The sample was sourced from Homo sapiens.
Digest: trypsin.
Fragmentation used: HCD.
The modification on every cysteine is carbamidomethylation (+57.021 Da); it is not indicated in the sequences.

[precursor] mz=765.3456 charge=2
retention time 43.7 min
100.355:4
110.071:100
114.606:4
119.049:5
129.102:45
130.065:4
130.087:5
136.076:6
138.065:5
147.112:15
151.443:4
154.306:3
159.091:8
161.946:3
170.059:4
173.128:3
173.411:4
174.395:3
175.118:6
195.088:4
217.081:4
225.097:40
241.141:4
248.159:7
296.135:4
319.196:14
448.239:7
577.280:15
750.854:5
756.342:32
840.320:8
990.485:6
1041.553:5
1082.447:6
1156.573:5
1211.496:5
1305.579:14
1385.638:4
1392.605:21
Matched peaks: 110.07: immonium H, 129.10: y1-H2O, 225.10: b2, 756.34: precursor-H2O^2, 577.28: y5, 147.11: y1, 1305.58: y11, 319.20: y3, 159.09: immonium W, 840.32: b7, 248.16: y2, 448.24: y4, 990.49: y8, 1082.45: b9, 1211.50: b10, 130.09: y1-NH3, 296.14: b3
Possible identities:
- HSAEN[+0.9840]NWIEEATK (95%)
Modifications: deamidation on N5
Elemental formula: C65H96N18O25
Theoretical neutral mass: 1528.6794 Da
Share of listed intensity explained: 75%
Backbone bonds with an ion: 9 of 12
Protein match: Dynein axonemal light chain 1 (DNAL1, Q4LDG9)
Residues: 156-168
Protein's organism: Homo sapiens
Observed mass: 1528.677 Da